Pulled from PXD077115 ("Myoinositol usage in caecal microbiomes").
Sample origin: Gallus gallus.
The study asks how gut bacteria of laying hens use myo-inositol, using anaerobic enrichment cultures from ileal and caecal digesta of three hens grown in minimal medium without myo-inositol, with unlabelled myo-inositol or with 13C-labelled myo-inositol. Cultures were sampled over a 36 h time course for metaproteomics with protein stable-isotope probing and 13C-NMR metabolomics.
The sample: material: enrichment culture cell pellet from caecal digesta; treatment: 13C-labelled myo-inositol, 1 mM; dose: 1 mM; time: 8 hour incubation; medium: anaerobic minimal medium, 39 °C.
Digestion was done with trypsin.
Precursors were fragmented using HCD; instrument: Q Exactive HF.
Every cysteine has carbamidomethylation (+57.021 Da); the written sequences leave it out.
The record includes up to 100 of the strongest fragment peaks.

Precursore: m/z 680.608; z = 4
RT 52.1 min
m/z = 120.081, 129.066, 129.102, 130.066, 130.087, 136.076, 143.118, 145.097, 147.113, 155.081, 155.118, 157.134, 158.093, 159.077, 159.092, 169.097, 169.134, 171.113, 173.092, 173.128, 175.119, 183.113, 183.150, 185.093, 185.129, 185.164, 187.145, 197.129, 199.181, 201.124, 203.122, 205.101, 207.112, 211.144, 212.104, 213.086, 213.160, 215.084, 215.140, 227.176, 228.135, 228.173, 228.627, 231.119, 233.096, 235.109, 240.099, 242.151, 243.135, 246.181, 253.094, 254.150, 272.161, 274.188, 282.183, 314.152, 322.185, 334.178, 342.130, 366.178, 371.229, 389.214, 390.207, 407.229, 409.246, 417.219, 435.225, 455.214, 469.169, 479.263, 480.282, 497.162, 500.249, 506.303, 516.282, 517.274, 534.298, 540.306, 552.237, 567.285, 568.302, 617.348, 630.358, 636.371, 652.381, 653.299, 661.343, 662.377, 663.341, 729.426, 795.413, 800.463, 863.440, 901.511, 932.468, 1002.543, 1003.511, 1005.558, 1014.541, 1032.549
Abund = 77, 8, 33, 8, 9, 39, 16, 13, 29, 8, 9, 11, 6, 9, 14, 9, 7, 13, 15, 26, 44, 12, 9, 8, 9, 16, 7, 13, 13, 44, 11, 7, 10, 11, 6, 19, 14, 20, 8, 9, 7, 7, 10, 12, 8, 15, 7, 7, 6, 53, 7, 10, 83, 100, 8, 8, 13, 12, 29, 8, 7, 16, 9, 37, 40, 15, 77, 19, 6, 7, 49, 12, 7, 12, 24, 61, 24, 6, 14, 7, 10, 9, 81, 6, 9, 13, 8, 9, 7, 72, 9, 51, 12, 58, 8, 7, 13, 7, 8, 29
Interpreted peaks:
m/z 274.188: y2+
m/z 272.161: int. LSA
m/z 630.358: y5+
m/z 120.081: imm. F
m/z 729.426: y6+
m/z 517.274: y4+
m/z 901.511: y8+
m/z 800.463: y7+
m/z 175.119: y1+
m/z 342.130: int. PDE
m/z 1032.549: y9+
m/z 455.214: int. PDEL
m/z 389.214: y3+
m/z 863.440: b8+
m/z 568.302: int. PDELL
m/z 254.150: int. LSA-H2O
m/z 661.343: b6+
m/z 1014.541: y9-H2O+
m/z 371.229: int. LSAV
m/z 500.249: y4-NH3+
m/z 158.093: y1-NH3+
Peptide: RGGFKDTTPDELLSAVMTAVLQDVR (probable, 90%)
Calculated monoisotopic mass: 2718.4011 Da | Share of listed intensity explained: 41% | Backbone bonds with an ion: 11 of 24 | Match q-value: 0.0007 | Protein match: Acetyl-CoA acyltransferase 1 (ACAA1, A0A8V1AB84)